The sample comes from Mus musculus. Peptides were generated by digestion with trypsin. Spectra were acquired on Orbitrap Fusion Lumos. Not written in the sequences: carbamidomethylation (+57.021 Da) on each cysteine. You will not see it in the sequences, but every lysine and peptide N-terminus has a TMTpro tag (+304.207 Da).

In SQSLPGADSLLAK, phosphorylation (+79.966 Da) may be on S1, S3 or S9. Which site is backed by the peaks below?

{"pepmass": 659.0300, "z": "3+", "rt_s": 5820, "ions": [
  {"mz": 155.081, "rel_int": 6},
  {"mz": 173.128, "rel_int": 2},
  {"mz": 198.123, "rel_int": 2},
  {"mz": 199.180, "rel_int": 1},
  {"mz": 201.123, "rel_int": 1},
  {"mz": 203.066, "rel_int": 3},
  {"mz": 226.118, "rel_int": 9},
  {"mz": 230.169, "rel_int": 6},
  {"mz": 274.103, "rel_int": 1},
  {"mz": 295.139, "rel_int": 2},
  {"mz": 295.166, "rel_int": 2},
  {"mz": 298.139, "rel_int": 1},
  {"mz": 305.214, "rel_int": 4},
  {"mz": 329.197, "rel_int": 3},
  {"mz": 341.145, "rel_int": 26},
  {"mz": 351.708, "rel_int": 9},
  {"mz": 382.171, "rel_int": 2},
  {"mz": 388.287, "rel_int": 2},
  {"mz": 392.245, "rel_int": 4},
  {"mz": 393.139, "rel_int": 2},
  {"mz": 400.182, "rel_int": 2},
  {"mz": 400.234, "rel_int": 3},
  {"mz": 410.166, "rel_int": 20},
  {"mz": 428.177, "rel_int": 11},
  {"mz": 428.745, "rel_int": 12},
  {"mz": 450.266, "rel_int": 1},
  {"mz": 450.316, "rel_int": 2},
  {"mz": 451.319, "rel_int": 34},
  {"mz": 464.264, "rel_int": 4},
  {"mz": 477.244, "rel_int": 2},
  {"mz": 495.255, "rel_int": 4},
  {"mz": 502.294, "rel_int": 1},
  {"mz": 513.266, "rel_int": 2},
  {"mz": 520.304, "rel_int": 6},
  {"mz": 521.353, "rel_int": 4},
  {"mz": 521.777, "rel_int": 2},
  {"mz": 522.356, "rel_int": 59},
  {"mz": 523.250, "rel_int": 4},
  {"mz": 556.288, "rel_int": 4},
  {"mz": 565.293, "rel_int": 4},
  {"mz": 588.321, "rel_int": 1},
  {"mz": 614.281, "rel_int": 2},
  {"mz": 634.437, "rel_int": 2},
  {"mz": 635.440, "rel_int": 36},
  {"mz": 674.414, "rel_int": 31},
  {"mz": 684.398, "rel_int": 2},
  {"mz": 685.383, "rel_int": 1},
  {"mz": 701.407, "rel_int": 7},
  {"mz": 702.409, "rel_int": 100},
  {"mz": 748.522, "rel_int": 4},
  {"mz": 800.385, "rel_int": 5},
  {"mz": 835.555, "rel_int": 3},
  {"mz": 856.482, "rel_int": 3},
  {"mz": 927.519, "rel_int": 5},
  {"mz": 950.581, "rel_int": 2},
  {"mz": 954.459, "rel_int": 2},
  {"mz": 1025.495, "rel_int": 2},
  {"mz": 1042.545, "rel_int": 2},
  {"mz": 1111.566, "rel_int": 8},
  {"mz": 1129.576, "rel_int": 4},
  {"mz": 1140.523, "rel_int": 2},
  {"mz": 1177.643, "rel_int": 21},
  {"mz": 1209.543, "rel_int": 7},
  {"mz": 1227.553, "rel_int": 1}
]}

Agreement with b1 at 392.245 and b2 at 520.304 is found for S3 but not for S1. Take b4 at 800.385, y5 at 835.555 and y6 at 950.581: this evidence fits S3 and not S9. It sits on S3: SQS[Phospho]LPGADSLLAK.

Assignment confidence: confident
Ion assignments: 155.081: PG internal, 173.128: SL-CO internal, 201.123: SL internal, 203.066: DS internal, 226.118: PGA internal, 274.103: ADS internal, 305.214: tag ion, 341.145: PGAD internal, 392.245: b1, 428.177: PGADS internal, 451.319: y1, 502.294: b2-H2O, 520.304: b2, 522.356: y2, 635.440: y3, 702.409: b4-H3PO4, 748.522: y4, 800.385: b4, 835.555: y5, 856.482: b6-H3PO4, 927.519: b7-H3PO4, 950.581: y6, 954.459: b6, 1025.495: b7, 1042.545: b8-H3PO4, 1129.576: b9-H3PO4, 1140.523: b8, 1209.543: b9-H2O, 1227.553: b9